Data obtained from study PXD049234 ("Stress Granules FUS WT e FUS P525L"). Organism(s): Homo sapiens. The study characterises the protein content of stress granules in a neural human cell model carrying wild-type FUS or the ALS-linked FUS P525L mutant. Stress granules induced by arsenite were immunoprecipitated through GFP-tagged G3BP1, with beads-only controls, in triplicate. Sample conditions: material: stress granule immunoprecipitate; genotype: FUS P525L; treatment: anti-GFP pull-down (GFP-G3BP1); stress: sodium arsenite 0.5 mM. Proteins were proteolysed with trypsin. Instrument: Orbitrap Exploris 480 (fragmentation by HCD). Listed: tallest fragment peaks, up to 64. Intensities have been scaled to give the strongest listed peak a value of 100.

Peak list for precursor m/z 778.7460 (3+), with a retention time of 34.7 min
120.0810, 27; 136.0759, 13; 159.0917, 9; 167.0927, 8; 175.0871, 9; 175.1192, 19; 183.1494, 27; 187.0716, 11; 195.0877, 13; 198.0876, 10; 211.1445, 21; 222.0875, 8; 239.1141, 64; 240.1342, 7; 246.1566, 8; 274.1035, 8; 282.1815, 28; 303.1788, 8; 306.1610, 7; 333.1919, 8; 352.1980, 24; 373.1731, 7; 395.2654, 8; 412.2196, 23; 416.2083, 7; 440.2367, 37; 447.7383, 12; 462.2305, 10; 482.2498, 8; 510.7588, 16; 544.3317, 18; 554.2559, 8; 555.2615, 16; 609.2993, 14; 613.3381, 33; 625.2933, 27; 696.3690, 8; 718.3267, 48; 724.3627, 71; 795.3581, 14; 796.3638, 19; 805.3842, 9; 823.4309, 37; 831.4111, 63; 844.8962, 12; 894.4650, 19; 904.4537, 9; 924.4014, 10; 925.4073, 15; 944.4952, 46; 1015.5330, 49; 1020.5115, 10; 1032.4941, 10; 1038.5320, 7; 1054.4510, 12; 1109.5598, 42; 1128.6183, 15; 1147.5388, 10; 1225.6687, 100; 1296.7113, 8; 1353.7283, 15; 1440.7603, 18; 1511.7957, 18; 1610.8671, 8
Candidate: THISDAVVASGAPLAILYDHQR (0.99)
Mods: none
Theoretical neutral mass: 2333.2128 Da
Mass error: +1.4 ppm
Bond coverage: 19 of 21
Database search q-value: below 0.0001
From protein: Centrosome-associated protein 350 (CEP350, Q5VT06)
Measured neutral mass: 2333.216 Da
Order taken from the database: T1-H2, S4-D5
Peaks accounted for: y1+ at 175.1192, y2+ at 303.1788, y3+ at 440.2367, y4+ at 555.2615, y5+ at 718.3267, y6+ at 831.4111, y6++ at 416.2083, y7+ at 944.4952, y8+ at 1015.5330, y9+ at 1128.6183, y10+ at 1225.6687, y10++ at 613.3381, y11+ at 1296.7113, y12+ at 1353.7283, y13+ at 1440.7603, y14+ at 1511.7957, y15+ at 1610.8671, b2+ at 239.1141, b3+ at 352.1980, b5+ at 554.2559, b6+ at 625.2933, b7+ at 724.3627, b8+ at 823.4309, b8++ at 412.2196, b9+ at 894.4650, b9++ at 447.7383, b12+ at 1109.5598, b10-H2O++ at 482.2498, b11-H2O+ at 1020.5115, b11-H2O++ at 510.7588, a7+ at 696.3690, internal PL-CO at 183.1494, internal DA at 187.0716, internal PL at 211.1445, internal SDA at 274.1035, internal APL at 282.1815, internal SDAV at 373.1731, internal PLAI at 395.2654, Imm-Y at 136.0759
Likely interfering peptide: AFVHWYVGEGMEEGEFSEAR (3+), giving y2+ at 246.1566, y4+ at 462.2305, y5+ at 609.2993, y7+ at 795.3581, y8+ at 924.4014